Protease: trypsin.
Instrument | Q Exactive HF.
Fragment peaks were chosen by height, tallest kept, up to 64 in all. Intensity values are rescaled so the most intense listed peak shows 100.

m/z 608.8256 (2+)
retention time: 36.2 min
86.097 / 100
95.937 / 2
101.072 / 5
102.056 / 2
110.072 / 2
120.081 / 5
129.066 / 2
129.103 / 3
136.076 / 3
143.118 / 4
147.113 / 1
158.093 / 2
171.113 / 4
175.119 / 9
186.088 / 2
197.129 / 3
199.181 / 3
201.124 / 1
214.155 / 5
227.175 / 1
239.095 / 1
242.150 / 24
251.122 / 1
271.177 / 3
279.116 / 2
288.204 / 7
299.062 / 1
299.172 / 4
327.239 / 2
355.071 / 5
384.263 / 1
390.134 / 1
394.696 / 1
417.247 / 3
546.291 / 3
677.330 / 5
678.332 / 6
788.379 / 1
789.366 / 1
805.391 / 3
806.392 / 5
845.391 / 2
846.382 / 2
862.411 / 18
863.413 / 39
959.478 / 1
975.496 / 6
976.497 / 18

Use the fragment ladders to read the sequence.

Precursor m/z 608.8256 at 2+ works out to 1215.637 Da neutral mass.

Starting from water plus a proton (19.018), the y series reads from the C-terminus:
y1 175.119: +156.101 = R
y2 288.204: +113.085 = L/I
y3 417.247: +129.043 = E
y4 546.291: +129.044 = E
y5 677.330: +131.039 = M
y6 805.391: +128.061 = Q
y7 862.411: +57.020 = G
y8 975.496: +113.085 = L/I
Mass difference, last y ion to MH+: 241.15 = a gap (could be L/I + Q, in either order)

The b series goes from the N-terminus, and its starting value is a proton (1.007):
b 129.066: +128.059 = a gap (could be Q, or A + G, in either order)
b 242.150: +113.084 = L/I

Result: {128.059}LLGQMEELR, incomplete where a mass is shown. Read L as L or I.

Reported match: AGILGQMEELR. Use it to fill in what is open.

AG accounts for the 128.059 gap (calc. 128.059).
The peptide's calculated mass is 1215.628 Da.

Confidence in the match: near certain, 99%
Peak assignments: 86.097 = immonium L/I; 101.072 = a2; 102.056 = immonium E; 129.066 = b2; 143.118 = GI-CO internal; 158.093 = y1-NH3; 171.113 = GI internal; 175.119 = y1; 186.088 = GQ internal; 199.181 = IL-CO internal; 214.155 = a3; 227.175 = IL internal; 242.150 = b3; 271.177 = y2-NH3; 288.204 = y2; 299.172 = LGQ internal; 390.134 = MEE internal; 417.247 = y3; 546.291 = y4; 677.330 = y5; 805.391 = y6; 845.391 = y7-NH3; 862.411 = y7; 975.496 = y8